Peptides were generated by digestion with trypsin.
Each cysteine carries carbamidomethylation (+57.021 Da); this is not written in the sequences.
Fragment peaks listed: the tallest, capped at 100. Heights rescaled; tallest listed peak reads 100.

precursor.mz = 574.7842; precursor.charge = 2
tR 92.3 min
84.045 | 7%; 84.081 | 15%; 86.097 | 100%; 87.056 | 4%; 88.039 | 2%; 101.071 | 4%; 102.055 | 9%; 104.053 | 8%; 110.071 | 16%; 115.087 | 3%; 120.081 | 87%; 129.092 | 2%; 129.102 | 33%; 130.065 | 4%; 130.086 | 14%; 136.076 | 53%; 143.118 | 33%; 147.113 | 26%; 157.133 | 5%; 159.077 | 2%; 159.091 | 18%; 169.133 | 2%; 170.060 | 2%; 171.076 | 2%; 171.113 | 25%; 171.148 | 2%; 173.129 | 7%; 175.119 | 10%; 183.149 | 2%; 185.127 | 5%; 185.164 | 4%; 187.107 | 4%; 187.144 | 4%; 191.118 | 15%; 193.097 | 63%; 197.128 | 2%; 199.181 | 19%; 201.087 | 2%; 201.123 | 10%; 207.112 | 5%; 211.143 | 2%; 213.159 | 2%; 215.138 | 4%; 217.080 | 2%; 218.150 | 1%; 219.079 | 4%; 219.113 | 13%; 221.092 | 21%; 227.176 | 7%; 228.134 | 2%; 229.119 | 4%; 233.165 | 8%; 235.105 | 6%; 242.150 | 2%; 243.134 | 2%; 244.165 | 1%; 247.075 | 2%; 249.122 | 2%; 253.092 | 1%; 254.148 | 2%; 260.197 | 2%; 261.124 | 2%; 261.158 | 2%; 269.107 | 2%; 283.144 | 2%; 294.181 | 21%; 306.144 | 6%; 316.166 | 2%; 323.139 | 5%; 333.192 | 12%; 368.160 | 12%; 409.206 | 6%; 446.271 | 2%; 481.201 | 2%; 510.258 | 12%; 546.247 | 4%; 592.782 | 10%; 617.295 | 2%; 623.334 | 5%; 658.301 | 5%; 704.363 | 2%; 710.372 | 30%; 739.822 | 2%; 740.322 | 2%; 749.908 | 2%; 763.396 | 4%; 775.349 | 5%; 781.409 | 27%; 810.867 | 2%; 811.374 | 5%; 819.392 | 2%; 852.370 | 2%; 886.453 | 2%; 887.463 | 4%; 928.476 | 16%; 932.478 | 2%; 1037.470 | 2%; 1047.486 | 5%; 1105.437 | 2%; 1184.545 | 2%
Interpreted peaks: 84.081 is imm. K-NH3, 86.097 is imm. L/I, 88.039 is imm. D, 120.081 is imm. F, 129.102 is y1-H2O, 130.086 is y1-NH3, 136.076 is imm. Y, 147.113 is y1, 159.077 is int(AS), 173.129 is int(SI-CO), 187.144 is int(IT-CO), 191.118 is int(FA-CO), 193.097 is a2, 197.128 is int(IT-H2O), 201.123 is int(SI), 215.138 is int(IT), 217.080 is int(TD), 219.113 is int(FA), 221.092 is b2, 294.181 is y2, 306.144 is int(FAS), 368.160 is b3, 409.206 is y3, 510.258 is y4, 623.334 is y5, 710.372 is y6, 763.396 is y7-H2O, 781.409 is y7, 928.476 is y8
Possible peptides:
  GYFASITDFK, 99%
Calculated mass: 1147.5550 Da | Intensity explained: 64% | Bond coverage: 8 of 9 | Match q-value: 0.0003 | Precursor neutral mass: 1147.554 Da